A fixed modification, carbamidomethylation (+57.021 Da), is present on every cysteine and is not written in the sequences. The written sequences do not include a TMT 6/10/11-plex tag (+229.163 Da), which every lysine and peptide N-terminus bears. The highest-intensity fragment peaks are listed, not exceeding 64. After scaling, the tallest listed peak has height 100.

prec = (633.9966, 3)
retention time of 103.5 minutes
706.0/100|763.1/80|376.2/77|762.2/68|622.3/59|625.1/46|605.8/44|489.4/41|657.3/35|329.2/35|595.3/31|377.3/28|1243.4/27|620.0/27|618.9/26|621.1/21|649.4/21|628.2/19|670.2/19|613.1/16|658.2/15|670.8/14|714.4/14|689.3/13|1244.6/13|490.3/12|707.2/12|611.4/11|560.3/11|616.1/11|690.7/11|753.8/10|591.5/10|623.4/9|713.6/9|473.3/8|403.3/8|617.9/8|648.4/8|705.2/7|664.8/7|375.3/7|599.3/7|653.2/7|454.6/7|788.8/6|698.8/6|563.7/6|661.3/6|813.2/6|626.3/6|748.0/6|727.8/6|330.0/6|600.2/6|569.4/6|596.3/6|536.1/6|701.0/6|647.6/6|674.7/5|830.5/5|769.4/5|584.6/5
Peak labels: y1+ = 376.2, y2+ = 489.4, y3+ = 560.3, y4+ = 657.3, y4++ = 329.2, y9++ = 653.2, y11++ = 762.2, b3+ = 595.3, b8+ = 1243.4, b8++ = 622.3, b9++ = 670.8, b10++ = 706.0, b11++ = 763.1, y5-NH3+ = 769.4, p-H2O+++ = 628.2, y2+ isotope = 490.3, b3+ isotope = 596.3, y4+ isotope = 658.2
Proposed peptide: M(ox)AFPCFDEPALK (secure, 99%)
Modified residues: oxidation on M1
Formula: C81[13C]8H136N16[15N]2O23S2
Theoretical neutral mass: 1898.9676 Da
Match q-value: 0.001
Order not fixed by the main ion series: A2-F3, P4-E8

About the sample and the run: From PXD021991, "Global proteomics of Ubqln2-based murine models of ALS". The study covers Homo sapiens and Mus musculus. Experimental condition: material: hippocampus; tmt channels: Ubqln2 knockout and wild type littermates mixed; method: TMT10-plex SPS-MS3, Orbitrap Fusion; fraction: 1. Protein cleavage by trypsin. Acquired with CID fragmentation. Expect fragment mass errors of up to 0.5 m/z.